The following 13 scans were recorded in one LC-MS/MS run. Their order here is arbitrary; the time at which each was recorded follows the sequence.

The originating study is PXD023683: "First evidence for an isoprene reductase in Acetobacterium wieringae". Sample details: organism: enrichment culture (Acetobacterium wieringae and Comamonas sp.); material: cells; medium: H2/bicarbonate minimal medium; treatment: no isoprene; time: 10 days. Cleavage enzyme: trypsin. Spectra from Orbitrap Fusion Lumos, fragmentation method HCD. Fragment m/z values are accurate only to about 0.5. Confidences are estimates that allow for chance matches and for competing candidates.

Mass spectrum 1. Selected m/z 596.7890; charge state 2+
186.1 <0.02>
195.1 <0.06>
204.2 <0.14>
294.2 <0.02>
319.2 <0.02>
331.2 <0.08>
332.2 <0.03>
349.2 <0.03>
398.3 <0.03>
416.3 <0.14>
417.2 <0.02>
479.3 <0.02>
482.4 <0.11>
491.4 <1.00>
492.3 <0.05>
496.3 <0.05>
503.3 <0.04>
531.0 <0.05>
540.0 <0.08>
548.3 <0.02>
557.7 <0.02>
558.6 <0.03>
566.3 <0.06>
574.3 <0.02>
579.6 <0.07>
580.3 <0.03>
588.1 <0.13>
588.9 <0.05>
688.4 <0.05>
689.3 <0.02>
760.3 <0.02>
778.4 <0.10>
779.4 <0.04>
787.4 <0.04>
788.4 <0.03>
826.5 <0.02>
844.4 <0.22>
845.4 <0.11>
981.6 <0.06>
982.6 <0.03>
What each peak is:
204.2 y2 +GK
319.2 y3 +D
416.3 y4 +P
503.3 y5 +S
574.3 y6 +A
688.4 y7 +N
787.4 y8 +V
844.4 y9 +G
981.6 y10 +H
491.4 y10^2
540.0 y11^2 +P
349.2 b3 +NPH
186.1 y2-H2O
398.3 y4-H2O
826.5 y9-H2O
482.4 y10-H2O^2
195.1 b2-NH3
331.2 b3-H2O
760.3 b8-NH3
588.1 prec-H2O^2
417.2 y4 isotope
689.3 y7 isotope
788.4 y8 isotope
845.4 y9 isotope
982.6 y10 isotope
Proposed sequence: NPHGVNASPDGK
P(correct): 99%
tR = 20.3 min

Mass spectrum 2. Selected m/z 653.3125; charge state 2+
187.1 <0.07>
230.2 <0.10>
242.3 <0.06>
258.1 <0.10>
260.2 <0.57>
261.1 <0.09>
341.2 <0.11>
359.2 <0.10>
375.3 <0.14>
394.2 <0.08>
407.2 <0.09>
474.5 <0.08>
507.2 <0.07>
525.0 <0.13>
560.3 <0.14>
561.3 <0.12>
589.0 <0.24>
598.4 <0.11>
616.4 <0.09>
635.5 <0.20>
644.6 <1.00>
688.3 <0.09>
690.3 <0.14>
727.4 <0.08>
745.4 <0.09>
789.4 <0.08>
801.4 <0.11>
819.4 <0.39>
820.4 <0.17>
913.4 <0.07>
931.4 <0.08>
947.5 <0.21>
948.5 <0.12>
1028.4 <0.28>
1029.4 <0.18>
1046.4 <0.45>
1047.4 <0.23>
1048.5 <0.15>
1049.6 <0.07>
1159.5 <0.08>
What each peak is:
260.2 y2 +IK
375.3 y3 +D
561.3 y5 +AD
690.3 y6 +E
819.4 y7 +E
947.5 y8 +K
474.5 y8^2
1048.5 y9 +T
525.0 y9^2
560.3 y10^2 +A
589.0 y11^2 +G
187.1 b2 +EG
258.1 b3 +A
359.2 b4 +T
616.4 b6 +KE
745.4 b7 +E
931.4 b9 +AD
1046.4 b10 +D
242.3 y2-H2O
801.4 y7-H2O
341.2 b4-H2O
598.4 b6-H2O
727.4 b7-H2O
913.4 b9-H2O
1028.4 b10-H2O
230.2 a3
644.6 prec-H2O^2
820.4 y7 isotope
948.5 y8 isotope
1047.4 b10 isotope
1049.6 y9 isotope
Proposed sequence: EGATKEEADDIK
P(correct): 99%
tR = 21.4 min

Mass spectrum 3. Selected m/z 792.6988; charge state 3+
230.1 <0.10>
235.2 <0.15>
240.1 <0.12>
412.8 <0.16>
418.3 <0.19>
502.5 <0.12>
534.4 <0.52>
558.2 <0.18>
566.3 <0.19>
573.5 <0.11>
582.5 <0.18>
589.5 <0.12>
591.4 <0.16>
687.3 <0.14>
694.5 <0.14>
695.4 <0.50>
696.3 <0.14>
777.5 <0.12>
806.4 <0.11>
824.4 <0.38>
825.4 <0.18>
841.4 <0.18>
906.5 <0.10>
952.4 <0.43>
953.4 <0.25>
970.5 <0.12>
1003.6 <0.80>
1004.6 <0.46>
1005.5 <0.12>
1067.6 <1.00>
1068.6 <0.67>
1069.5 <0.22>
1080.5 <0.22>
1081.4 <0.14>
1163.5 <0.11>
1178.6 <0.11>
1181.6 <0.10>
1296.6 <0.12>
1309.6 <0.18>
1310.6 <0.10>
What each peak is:
418.3 y4
694.5 y6 +FE
841.4 y7 +M[Oxidation]
970.5 y8 +E
1067.6 y9 +P
534.4 y9^2
1296.6 y11 +TQ
235.2 b2 +HP
566.3 b5 +PSF
695.4 b6 +E
824.4 b7 +E
412.8 b7^2
952.4 b8 +Q
1080.5 b9 +Q
1181.6 b10 +T
591.4 b10^2
1309.6 b11 +Q
1178.6 y10-NH3
589.5 y10-H2O^2
806.4 b7-H2O
1163.5 b10-H2O
582.5 b10-H2O^2
696.3 b6 isotope
825.4 b7 isotope
1068.6 y9 isotope
1081.4 b9 isotope
1310.6 b11 isotope
Proposed sequence: HPPSFEEQQTQPEM[Oxidation]FETGIK
P(correct): 99%
tR = 30.3 min

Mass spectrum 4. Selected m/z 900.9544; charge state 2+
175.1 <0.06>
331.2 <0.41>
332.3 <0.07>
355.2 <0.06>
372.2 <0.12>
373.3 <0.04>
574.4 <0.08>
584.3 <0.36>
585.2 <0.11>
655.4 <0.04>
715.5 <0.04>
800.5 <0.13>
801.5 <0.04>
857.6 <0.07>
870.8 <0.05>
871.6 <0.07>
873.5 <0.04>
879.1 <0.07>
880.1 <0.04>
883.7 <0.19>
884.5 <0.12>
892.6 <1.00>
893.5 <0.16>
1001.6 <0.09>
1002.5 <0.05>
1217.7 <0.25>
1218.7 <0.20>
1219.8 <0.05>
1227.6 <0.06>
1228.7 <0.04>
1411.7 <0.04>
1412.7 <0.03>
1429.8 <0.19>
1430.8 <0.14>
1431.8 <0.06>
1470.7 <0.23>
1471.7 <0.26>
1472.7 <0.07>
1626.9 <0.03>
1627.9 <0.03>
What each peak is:
175.1 y1 +R
331.2 y3 +GV
574.4 y5 +QD
800.5 y7 +PE
1217.7 y11
1429.8 y13 +PD
715.5 y13^2
372.2 b3 +NTR
584.3 b5 +PD
655.4 b6 +A
873.5 b8 +AF
1001.6 b9 +K
1227.6 b11 +PE
1470.7 b13 +QD
1626.9 b15 +GV
1411.7 y13-H2O
355.2 b3-NH3
373.3 b3 isotope
585.2 b5 isotope
801.5 y7 isotope
1002.5 b9 isotope
1218.7 y11 isotope
1228.7 b11 isotope
1430.8 y13 isotope
1471.7 b13 isotope
1627.9 b15 isotope
Proposed sequence: NTRPDAAFKPEQDGVR
P(correct): 99%
tR = 24.9 min

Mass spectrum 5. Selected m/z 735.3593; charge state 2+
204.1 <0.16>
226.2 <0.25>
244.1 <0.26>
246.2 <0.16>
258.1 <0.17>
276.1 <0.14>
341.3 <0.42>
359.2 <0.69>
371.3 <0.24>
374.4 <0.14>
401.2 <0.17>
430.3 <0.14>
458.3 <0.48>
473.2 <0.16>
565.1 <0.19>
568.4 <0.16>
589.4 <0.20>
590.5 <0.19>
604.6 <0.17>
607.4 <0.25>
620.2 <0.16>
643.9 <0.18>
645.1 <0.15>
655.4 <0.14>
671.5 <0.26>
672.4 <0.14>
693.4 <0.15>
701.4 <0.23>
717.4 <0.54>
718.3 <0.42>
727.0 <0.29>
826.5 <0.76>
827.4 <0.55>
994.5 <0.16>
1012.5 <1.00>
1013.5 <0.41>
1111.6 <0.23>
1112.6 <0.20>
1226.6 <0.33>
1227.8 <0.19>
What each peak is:
204.1 y2 +GK
341.3 y3 +H
568.4 y5 +NI
655.4 y6 +S
826.5 y8 +GN
1012.5 y9 +W
1226.6 y11 +DV
244.1 b2 +DK
359.2 b3 +D
458.3 b4 +V
701.4 b6 +WG
994.5 y9-H2O
226.2 b2-H2O
430.3 a4
1111.6 y10 or b10-H2O
1013.5 y9 isotope
1227.8 y11 isotope
Proposed sequence: DKDVWGNSNIHGK
P(correct): 99%
tR = 24.7 min

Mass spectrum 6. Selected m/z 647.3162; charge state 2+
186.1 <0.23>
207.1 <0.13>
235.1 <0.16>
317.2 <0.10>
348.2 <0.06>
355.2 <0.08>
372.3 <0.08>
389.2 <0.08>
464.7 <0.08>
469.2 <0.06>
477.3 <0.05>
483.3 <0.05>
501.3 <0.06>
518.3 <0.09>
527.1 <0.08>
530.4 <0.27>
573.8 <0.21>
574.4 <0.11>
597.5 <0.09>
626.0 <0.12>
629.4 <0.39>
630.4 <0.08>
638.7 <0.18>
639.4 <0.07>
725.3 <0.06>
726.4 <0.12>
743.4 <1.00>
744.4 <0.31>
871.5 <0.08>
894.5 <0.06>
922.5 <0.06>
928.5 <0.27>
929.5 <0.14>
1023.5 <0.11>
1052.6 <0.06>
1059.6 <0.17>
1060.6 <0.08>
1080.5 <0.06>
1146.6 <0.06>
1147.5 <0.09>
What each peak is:
389.2 y3 +NQK
518.3 y4 +E
743.4 y6 +PQ
871.5 y7 +K
928.5 y8 +G
464.7 y8^2
1059.6 y9 +M
530.4 y9^2
1146.6 y10 +S
573.8 y10^2
235.1 b2 +FS
1147.5 b10
629.4 y5-NH3
725.3 y6-H2O
726.4 y6-NH3
348.2 b3-H2O
207.1 a2
372.3 y3-NH3 or y6^2
638.7 prec-H2O^2
744.4 y6 isotope
929.5 y8 isotope
1060.6 y9 isotope
Proposed sequence: FSMGKPQENQK
P(correct): 99%
tR = 23.9 min

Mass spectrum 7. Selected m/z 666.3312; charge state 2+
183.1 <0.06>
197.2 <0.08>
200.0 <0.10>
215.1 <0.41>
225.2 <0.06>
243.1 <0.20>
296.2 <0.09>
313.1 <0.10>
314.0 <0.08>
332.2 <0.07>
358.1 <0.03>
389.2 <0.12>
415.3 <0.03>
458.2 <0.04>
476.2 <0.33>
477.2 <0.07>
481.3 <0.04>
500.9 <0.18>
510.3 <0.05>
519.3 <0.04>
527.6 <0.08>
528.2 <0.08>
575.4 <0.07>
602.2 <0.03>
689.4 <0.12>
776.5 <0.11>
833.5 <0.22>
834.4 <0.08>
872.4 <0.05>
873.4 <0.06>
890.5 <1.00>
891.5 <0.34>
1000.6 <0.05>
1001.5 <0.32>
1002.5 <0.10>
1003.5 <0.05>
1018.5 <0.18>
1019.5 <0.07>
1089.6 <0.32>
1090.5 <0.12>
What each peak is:
332.2 y3 +GQK
389.2 y4 +G
476.2 y5 +S
575.4 y6 +V
689.4 y7 +N
776.5 y8 +S
833.5 y9 +G
890.5 y10 +G
1018.5 y11 +Q
1089.6 y12 +A
243.1 b2 +EI
458.2 y5-H2O
872.4 y10-H2O
873.4 y10-NH3
1001.5 y11-NH3
500.9 y11-H2O^2
225.2 b2-H2O
296.2 b3-H2O
481.3 b5-H2O
215.1 a2
528.2 a6
477.2 y5 isotope
834.4 y9 isotope
891.5 y10 isotope
1002.5 y11-NH3 isotope
1019.5 y11 isotope
1090.5 y12 isotope
Proposed sequence: EIAQGGSNVSGGQK
P(correct): 99%
tR = 21.2 min

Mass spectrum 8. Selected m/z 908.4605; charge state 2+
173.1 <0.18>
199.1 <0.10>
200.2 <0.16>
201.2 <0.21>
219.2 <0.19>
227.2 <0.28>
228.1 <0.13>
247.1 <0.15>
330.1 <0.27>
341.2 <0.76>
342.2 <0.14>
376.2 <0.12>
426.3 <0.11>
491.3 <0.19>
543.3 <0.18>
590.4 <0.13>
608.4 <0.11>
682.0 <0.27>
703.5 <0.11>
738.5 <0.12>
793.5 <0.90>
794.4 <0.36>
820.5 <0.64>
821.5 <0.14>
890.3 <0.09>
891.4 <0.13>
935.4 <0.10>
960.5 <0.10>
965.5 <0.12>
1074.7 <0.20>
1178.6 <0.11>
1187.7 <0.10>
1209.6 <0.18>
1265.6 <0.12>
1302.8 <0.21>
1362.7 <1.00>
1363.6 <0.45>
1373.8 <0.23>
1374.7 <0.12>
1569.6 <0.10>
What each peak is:
608.4 y5
820.5 y7 +PD
935.4 y8 +D
1178.6 y10 +NE
1265.6 y11 +S
1362.7 y12 +P
682.0 y12^2
738.5 y13^2 +L
227.2 b2 +IL
341.2 b3 +N
199.1 a2
426.3 a4
821.5 y7 isotope
1363.6 y12 isotope
Proposed sequence: ILNLPSNEDPDSFVQK
P(correct): 99%
tR = 34.9 min

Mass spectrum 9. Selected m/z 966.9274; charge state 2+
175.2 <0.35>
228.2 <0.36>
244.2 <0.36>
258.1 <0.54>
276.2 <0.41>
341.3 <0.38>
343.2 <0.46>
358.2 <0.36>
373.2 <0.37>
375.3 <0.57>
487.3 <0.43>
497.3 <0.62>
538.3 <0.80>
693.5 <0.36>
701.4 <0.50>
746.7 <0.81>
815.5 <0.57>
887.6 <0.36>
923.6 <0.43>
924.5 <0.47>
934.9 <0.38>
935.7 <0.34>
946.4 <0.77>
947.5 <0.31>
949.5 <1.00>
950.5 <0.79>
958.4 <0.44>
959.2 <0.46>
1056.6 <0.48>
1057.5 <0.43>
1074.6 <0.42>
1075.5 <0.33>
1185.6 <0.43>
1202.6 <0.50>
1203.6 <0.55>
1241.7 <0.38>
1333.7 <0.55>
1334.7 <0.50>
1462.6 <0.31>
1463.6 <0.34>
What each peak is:
276.2 y2 +EK
375.3 y3 +V
538.3 y4 +Y
701.4 y5 +Y
815.5 y6 +N
946.4 y7 +M
1074.6 y8 +Q
1202.6 y9 +Q
1333.7 y10 +M
1462.6 y11 +E
228.2 b2 +IN
343.2 b3 +D
947.5 y7 isotope
1075.5 y8 isotope
1334.7 y10 isotope
1463.6 y11 isotope
Proposed sequence: INDQEMQQMNYYVEK
P(correct): 99%
tR = 32.1 min

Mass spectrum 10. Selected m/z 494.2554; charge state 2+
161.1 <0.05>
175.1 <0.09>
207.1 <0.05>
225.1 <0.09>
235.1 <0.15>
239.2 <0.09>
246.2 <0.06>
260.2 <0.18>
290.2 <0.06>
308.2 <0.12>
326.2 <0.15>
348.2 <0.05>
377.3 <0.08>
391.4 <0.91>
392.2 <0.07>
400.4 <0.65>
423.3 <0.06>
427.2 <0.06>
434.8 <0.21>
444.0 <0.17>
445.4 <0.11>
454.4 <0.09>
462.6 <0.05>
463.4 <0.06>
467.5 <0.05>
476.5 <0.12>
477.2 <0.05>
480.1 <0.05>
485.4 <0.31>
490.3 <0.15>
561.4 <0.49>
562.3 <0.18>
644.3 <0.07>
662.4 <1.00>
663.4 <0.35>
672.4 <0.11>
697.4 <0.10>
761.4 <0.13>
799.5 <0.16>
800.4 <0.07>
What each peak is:
175.1 y1 +R
246.2 y2 +A
377.3 y3 +M
490.3 y4 +I
561.4 y5 +A
662.4 y6 +T
799.5 y7 +H
400.4 y7^2
444.0 y8^2 +S
326.2 b3 +TSH
427.2 b4 +T
644.3 y6-H2O
391.4 y7-H2O^2
434.8 y8-H2O^2
308.2 b3-H2O
161.1 a2
485.4 prec-H2O^2
562.3 y5 isotope
663.4 y6 isotope
800.4 y7 isotope
Proposed sequence: TSHTAIMAR
P(correct): 99%
tR = 22.6 min

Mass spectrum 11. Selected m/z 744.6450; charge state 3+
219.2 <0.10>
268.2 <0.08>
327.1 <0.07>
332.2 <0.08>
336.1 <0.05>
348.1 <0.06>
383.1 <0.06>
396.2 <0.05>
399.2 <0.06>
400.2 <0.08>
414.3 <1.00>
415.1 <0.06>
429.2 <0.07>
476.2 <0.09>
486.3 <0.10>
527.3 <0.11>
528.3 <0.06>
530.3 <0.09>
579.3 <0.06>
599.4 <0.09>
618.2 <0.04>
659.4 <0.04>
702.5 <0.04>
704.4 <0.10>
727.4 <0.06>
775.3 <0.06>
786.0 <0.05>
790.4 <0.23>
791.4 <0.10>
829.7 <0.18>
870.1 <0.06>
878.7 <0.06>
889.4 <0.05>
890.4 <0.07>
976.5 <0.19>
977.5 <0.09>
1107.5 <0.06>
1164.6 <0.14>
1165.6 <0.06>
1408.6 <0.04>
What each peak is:
399.2 y3 +SHR
530.3 y4 +M
659.4 y5 +E
790.4 y6 +M
889.4 y7 +V
976.5 y8 +S
1164.6 y10 +GM
618.2 y11^2 +A
704.4 y13^2 +GD
786.0 y14^2 +Y
829.7 y15^2 +S
476.2 b5
870.1 y16-H2O^2
327.1 b4-H2O
791.4 y6 isotope
977.5 y8 isotope
1165.6 y10 isotope
Proposed sequence: AGSEMVSYGDAGMSVMEMSHR
P(correct): 99%
tR = 33.9 min

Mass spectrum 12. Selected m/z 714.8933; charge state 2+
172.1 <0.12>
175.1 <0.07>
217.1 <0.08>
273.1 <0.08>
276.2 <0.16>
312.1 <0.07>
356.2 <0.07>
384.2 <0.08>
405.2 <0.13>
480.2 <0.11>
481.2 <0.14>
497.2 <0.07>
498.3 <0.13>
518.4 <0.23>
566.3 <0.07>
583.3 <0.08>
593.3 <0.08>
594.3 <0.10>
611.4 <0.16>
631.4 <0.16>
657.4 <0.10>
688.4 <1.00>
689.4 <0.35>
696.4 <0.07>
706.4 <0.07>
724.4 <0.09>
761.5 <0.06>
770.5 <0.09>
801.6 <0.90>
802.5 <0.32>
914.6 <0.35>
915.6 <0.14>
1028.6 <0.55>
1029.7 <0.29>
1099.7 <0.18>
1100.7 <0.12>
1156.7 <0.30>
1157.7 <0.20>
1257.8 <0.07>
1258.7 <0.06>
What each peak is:
175.1 y1 +R
276.2 y2 +T
405.2 y3 +E
518.4 y4 +L
631.4 y5 +L
688.4 y6 +G
801.6 y7 +L
914.6 y8 +L
1028.6 y9 +N
1099.7 y10 +A
1156.7 y11 +G
1257.8 y12 +T
172.1 b2 +GN
273.1 b3 +T
312.1 b4-H2O
384.2 b5-NH3
497.2 b6-H2O
498.3 b6-NH3
611.4 b7-NH3
724.4 b8-NH3
689.4 y6 isotope
802.5 y7 isotope
915.6 y8 isotope
1029.7 y9 isotope
1100.7 y10 isotope
1157.7 y11 isotope
1258.7 y12 isotope
Proposed sequence: GNTGANLLGLLETR
P(correct): 99%
tR = 40.3 min

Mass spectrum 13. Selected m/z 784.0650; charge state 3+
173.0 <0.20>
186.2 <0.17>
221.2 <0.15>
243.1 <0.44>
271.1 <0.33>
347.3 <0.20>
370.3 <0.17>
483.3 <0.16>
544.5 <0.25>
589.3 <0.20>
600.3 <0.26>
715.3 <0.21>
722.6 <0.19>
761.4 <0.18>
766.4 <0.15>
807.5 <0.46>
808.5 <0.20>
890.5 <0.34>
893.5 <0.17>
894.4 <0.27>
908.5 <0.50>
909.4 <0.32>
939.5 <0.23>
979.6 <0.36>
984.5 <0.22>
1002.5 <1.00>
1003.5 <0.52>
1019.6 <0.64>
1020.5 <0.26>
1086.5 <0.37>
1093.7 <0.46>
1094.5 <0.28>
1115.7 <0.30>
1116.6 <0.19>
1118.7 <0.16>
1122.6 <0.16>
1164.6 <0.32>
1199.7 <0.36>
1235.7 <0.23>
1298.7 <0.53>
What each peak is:
347.3 y3 +SLK
589.3 y5 +LE
807.5 y7 +SM
908.5 y8 +T
979.6 y9 +A
1093.7 y10 +N
1164.6 y11 +A
1235.7 y12 +A
600.3 b6
715.3 b7 +D
1115.7 b11
890.5 y8-H2O
483.3 b5-H2O
984.5 b10-H2O
1002.5 b10 or b20^2
808.5 y7 isotope
909.4 y8 isotope
1094.5 y10 isotope
1116.6 b11 isotope
Proposed sequence: KDGVTVDETGIAANATSMLESLK
P(correct): 99%
tR = 39.2 min